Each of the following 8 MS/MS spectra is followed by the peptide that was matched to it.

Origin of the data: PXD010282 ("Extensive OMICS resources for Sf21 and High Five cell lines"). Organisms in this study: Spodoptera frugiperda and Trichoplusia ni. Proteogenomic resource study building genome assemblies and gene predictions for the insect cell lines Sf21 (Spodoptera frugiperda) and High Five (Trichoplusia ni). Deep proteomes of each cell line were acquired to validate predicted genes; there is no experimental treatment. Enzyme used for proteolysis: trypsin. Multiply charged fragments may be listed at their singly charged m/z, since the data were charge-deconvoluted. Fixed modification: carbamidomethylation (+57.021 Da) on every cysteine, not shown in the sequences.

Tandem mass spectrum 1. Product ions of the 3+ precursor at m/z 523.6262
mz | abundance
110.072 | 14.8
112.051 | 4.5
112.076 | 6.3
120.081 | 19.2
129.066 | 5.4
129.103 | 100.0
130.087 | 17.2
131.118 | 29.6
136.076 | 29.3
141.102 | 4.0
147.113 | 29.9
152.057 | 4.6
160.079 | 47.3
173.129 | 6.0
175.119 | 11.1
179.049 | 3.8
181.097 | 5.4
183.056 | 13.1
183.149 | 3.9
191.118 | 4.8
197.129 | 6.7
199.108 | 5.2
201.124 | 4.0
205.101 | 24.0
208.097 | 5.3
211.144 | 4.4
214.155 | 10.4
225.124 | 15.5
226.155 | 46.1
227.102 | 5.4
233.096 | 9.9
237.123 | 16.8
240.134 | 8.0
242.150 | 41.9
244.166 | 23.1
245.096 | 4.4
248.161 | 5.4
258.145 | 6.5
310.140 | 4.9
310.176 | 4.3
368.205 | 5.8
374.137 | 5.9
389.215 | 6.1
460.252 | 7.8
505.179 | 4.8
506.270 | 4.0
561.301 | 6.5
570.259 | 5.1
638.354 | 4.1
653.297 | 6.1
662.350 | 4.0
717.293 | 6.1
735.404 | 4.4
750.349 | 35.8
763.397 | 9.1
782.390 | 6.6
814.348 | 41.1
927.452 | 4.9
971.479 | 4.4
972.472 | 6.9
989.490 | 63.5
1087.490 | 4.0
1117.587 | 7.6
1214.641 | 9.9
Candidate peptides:
* LQIPKPETTTANQK 99%
Precursor mass error: -0.1 ppm
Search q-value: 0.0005
Measured neutral mass: 1567.857 Da
Explained peaks: 129.103 [y1-H2O] | 130.087 [y1-NH3] | 147.113 [y1] | 214.155 [a2] | 225.124 [b2-NH3] | 242.150 [b2] | 258.145 [y2-NH3] | 389.215 [y3] | 460.252 [y4] | 561.301 [y5] | 662.350 [y6] | 763.397 [y7] | 971.479 [y9-H2O] | 972.472 [y9-NH3] | 989.490 [y9] | 1117.587 [y10] | 1214.641 [y11]

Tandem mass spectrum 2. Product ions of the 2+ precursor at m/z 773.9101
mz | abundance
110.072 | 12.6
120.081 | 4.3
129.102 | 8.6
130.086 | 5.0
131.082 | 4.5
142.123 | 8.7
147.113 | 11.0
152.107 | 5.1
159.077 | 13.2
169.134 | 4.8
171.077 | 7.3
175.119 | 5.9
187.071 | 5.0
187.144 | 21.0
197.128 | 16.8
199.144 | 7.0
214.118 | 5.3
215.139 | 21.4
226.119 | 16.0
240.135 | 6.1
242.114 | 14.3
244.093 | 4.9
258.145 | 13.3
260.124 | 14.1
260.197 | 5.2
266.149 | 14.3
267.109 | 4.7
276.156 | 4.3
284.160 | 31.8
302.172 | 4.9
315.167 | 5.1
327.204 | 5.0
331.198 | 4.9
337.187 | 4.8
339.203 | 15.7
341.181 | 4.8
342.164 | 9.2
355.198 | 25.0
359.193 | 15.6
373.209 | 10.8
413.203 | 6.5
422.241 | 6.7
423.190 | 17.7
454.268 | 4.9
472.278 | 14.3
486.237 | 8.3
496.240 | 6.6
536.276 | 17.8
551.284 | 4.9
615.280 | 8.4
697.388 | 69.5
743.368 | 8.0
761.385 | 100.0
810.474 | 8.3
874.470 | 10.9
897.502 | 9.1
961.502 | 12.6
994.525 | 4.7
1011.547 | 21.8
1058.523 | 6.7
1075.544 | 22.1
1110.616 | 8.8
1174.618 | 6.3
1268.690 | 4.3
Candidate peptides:
* LTSAVNSLPQLM(ox)EK 99%
Precursor mass error: -1.0 ppm
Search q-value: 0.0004
Measured neutral mass: 1545.806 Da
Explained peaks: 129.102 [y1-H2O] | 130.086 [y1-NH3] | 131.082 [int SA-CO] | 147.113 [y1] | 159.077 [int SA] | 187.144 [a2] | 197.128 [b2-H2O] | 214.118 [int VN] | 215.139 [b2] | 226.119 [int PQ] | 242.114 [int TSA-H2O] | 258.145 [y2-H2O] | 260.124 [int TSA] | 276.156 [y2] | 284.160 [b3-H2O] | 302.172 [b3] | 315.167 [int NSL] | 339.203 [int LPQ] | 355.198 [b4-H2O] | 359.193 [y3-CH4SO] | 373.209 [b4] | 423.190 [y3] | 454.268 [b5-H2O] | 472.278 [b5] | 486.237 [int PQLM(ox)] | 536.276 [y4] | 615.280 [int PQLM(ox)E] | 697.388 [y6-CH4SO] | 761.385 [y6] | 810.474 [y7-CH4SO] | 874.470 [y7] | 897.502 [y8-CH4SO] | 961.502 [y8] | 994.525 [b10-NH3] | 1011.547 [b10] | 1058.523 [y9-NH3] | 1075.544 [y9] | 1110.616 [y10-CH4SO] | 1174.618 [y10] | 1268.690 [y12-CH4SO]

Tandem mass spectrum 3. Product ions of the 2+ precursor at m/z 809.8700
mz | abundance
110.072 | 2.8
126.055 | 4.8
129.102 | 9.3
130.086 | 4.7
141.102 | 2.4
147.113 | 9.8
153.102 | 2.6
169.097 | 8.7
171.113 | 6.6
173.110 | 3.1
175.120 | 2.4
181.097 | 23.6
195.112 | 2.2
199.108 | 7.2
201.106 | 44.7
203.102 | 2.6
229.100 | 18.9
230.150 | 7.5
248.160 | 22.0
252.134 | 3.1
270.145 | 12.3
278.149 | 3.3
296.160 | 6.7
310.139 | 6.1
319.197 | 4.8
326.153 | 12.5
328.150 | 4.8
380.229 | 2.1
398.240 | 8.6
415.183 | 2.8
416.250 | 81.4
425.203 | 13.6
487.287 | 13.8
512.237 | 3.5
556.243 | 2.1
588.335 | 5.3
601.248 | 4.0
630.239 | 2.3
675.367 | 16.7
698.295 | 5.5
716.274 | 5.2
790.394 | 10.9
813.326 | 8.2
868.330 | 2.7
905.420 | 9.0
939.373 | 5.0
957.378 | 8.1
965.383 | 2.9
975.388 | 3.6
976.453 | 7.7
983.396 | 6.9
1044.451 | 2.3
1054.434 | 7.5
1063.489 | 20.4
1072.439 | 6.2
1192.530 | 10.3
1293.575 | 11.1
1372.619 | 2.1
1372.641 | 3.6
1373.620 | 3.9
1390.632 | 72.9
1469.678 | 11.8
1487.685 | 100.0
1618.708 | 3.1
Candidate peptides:
* MPPTESADDSTAPATK 99%
Precursor mass error: +3.8 ppm
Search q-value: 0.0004
Source protein: Uncharacterized protein LOC126910637 (LOC126910637, A0A9R0ETR6)
Measured neutral mass: 1617.725 Da
Explained peaks: 129.102 [y1-H2O] | 130.086 [y1-NH3] | 141.102 [int AP-CO] | 147.113 [y1] | 169.097 [int AP] | 171.113 [int PT-CO] | 181.097 [int PT-H2O] | 195.112 [int PP] | 199.108 [int PT] | 201.106 [a2] | 229.100 [b2] | 230.150 [y2-H2O] | 248.160 [y2] | 252.134 [int TAP-H2O] | 270.145 [int TAP] | 278.149 [int PPT-H2O] | 296.160 [int PPT] | 310.139 [int PTE-H2O] | 319.197 [y3] | 326.153 [b3] | 328.150 [int PTE] | 398.240 [y4-H2O] | 415.183 [int PTES] | 416.250 [y4] | 425.203 [int PPTE] | 487.287 [y5] | 512.237 [int PPTES] | 556.243 [b5] | 588.335 [y6] | 601.248 [int PTESAD] | 675.367 [y7] | 790.394 [y8] | 905.420 [y9] | 976.453 [y10] | 1063.489 [y11] | 1192.530 [y12] | 1293.575 [y13] | 1372.619 [y14-H2O] | 1390.632 [y14] | 1469.678 [y15-H2O] | 1487.685 [y15]

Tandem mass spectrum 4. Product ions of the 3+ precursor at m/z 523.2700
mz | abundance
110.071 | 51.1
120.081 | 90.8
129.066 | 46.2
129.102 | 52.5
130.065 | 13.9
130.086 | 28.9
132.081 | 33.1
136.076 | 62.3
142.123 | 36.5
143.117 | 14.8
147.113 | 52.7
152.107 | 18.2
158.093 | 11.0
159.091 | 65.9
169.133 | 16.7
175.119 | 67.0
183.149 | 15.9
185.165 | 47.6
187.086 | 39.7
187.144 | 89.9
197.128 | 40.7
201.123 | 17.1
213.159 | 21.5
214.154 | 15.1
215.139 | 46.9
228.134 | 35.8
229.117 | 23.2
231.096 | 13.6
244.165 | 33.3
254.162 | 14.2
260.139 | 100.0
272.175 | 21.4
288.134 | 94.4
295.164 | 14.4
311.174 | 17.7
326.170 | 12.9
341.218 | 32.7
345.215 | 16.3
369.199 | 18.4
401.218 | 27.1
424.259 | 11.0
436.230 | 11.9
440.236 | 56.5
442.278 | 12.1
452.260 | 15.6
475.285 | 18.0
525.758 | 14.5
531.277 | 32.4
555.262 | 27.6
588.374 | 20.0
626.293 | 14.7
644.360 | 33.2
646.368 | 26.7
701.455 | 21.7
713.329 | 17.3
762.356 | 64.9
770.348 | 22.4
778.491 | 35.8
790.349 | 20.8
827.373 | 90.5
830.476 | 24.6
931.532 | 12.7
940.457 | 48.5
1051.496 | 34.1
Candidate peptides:
* TWLVQLGGSADAGHR 99%
Precursor mass error: -1.3 ppm
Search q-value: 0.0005
Source protein: ER membrane protein complex subunit 1 (SFRICE_001316, A0A2H1W3B7)
Measured neutral mass: 1566.788 Da
Explained peaks: 110.071 [Imm-H] | 158.093 [y1-NH3] | 159.091 [Imm-W] | 175.119 [y1] | 228.134 [int LGG] | 260.139 [a2] | 288.134 [b2] | 341.218 [int LVQ] | 369.199 [y3] | 401.218 [b3] | 440.236 [y4] | 525.758 [y11-H2O 2+] | 555.262 [y5] | 626.293 [y6] | 713.329 [y7] | 770.348 [y8] | 827.373 [y9] | 940.457 [y10] | 1051.496 [y11-NH3]

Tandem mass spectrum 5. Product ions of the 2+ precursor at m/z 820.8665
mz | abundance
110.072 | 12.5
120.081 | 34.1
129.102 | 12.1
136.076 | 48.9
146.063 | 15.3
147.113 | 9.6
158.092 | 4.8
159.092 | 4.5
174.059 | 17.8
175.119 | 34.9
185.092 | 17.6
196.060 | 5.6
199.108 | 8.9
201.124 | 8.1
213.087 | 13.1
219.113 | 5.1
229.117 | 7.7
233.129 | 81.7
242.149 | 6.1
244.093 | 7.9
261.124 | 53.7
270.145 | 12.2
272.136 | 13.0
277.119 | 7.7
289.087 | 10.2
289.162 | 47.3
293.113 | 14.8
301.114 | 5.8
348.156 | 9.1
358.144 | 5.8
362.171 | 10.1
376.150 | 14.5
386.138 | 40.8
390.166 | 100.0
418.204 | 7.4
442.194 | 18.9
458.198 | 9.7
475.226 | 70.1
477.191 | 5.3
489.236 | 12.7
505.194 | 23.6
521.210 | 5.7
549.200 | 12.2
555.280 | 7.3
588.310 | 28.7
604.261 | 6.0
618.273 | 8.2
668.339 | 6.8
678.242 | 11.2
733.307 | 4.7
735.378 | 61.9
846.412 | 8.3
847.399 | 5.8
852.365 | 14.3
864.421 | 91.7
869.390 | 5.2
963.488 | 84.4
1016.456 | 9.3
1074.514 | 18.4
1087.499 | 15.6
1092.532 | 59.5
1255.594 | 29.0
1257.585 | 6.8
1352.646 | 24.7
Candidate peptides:
* (ac)-MDPYEVEFIGENR 99%
Precursor mass error: -0.2 ppm
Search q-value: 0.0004
Measured neutral mass: 1639.718 Da
Explained peaks: 120.081 [Imm-F] | 136.076 [Imm-Y] | 146.063 [a1] | 158.092 [y1-NH3] | 174.059 [b1] | 175.119 [y1] | 185.092 [int DP-CO] | 201.124 [int EV-CO] | 213.087 [int DP] | 229.117 [int EV] | 233.129 [int PY-CO] | 244.093 [int EN] | 261.124 [int PY] | 272.136 [y2-NH3] | 277.119 [int EF] | 289.087 [b2] | 289.162 [y2] | 293.113 [int YE] | 301.114 [int GEN] | 358.144 [a3] | 376.150 [int DPY] | 386.138 [b3] | 390.166 [int PYE] | 418.204 [y3] | 458.198 [y4-NH3] | 475.226 [y4] | 489.236 [int PYEV] | 505.194 [int DPYE] | 521.210 [a4] | 549.200 [b4] | 588.310 [y5] | 618.273 [int PYEVE] | 678.242 [b5] | 735.378 [y6] | 846.412 [y7-H2O] | 847.399 [y7-NH3] | 864.421 [y7] | 963.488 [y8] | 1074.514 [y9-H2O] | 1092.532 [y9] | 1255.594 [y10] | 1352.646 [y11]

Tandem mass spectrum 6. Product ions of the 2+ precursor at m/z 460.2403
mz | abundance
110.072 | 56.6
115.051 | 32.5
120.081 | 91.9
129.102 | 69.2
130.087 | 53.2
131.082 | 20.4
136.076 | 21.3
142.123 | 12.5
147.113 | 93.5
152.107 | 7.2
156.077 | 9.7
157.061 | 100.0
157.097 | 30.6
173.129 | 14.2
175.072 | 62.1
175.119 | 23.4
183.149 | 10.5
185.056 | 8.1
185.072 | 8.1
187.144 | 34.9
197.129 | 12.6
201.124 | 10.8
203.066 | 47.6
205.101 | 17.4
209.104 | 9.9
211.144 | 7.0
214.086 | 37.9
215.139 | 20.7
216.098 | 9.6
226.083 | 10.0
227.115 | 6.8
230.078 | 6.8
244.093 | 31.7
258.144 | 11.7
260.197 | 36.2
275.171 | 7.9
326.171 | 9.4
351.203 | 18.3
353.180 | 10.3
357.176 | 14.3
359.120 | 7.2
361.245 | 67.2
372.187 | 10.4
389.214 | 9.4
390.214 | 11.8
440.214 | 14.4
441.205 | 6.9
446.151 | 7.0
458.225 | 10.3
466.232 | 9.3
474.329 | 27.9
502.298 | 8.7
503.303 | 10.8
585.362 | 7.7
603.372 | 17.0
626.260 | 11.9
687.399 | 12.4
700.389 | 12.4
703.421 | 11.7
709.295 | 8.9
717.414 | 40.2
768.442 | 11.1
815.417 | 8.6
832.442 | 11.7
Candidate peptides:
* SDNEITLK 99%
Precursor mass error: +0.2 ppm
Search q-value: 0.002
Measured neutral mass: 918.466 Da
Explained peaks: 129.102 [y1-H2O] | 130.087 [y1-NH3] | 147.113 [y1] | 175.072 [a2] | 185.056 [b2-H2O] | 203.066 [b2] | 260.197 [y2] | 357.176 [int NEI] | 359.120 [int DNE] | 361.245 [y3] | 446.151 [b4] | 458.225 [int NEIT] | 474.329 [y4] | 585.362 [y5-H2O] | 603.372 [y5] | 700.389 [y6-NH3] | 717.414 [y6] | 815.417 [y7-NH3] | 832.442 [y7]

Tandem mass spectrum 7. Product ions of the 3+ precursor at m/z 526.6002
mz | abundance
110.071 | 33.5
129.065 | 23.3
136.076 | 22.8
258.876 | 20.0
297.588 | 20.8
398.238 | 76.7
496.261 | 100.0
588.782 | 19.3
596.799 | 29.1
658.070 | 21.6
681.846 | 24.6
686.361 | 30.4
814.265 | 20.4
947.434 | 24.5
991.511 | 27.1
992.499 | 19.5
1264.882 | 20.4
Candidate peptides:
* AGSGLNSPAHCKPGPK 90%
Precursor mass error: +0.5 ppm
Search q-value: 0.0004
Measured neutral mass: 1576.779 Da
Explained peaks: 110.071 [Imm-H] | 129.065 [b2] | 398.238 [y4] | 496.261 [y9 2+] | 596.799 [y11 2+] | 681.846 [y13 2+] | 686.361 [y6] | 991.511 [y9]

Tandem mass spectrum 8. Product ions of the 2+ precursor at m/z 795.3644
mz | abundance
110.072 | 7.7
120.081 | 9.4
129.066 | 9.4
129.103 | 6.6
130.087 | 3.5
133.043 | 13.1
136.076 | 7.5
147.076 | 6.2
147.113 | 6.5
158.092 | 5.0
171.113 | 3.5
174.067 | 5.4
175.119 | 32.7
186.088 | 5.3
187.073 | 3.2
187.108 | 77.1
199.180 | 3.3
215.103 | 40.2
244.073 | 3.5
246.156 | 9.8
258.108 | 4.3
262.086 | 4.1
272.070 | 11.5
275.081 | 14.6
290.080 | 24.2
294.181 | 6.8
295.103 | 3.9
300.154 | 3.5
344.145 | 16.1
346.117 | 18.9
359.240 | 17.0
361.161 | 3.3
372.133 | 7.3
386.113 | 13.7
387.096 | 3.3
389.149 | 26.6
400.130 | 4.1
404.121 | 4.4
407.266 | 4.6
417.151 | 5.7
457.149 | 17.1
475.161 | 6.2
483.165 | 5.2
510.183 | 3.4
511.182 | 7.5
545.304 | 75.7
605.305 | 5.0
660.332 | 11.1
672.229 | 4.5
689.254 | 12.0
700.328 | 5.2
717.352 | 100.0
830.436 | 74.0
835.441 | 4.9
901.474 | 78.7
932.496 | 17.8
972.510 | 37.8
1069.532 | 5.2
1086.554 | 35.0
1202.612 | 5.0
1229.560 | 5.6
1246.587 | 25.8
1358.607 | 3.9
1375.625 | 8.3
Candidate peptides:
* DVECNAALGDGELAR 99%
Precursor mass error: -0.6 ppm
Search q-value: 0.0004
Source protein: Uncharacterized protein LOC118280922 isoform X4 (LOC118280922, A0A9R0F1B4)
Measured neutral mass: 1588.714 Da
Explained peaks: 133.043 [Imm-C(cam)] | 158.092 [y1-NH3] | 171.113 [int LG] | 175.119 [y1] | 186.088 [int NA] | 187.073 [int GE] | 187.108 [a2] | 215.103 [b2] | 246.156 [y2] | 262.086 [int EC-CO] | 272.070 [int EC-H2O] | 275.081 [int CN] | 290.080 [int EC] | 300.154 [int GEL] | 344.145 [b3] | 346.117 [int CNA] | 359.240 [y3] | 386.113 [int ECN-H2O] | 389.149 [int VEC] | 404.121 [int ECN] | 475.161 [int ECNA] | 545.304 [y5] | 660.332 [y6] | 672.229 [b6-NH3] | 689.254 [b6] | 700.328 [y7-NH3] | 717.352 [y7] | 830.436 [y8] | 901.474 [y9] | 972.510 [y10] | 1069.532 [y11-NH3] | 1086.554 [y11] | 1229.560 [y12-NH3] | 1246.587 [y12] | 1358.607 [y13-NH3] | 1375.625 [y13]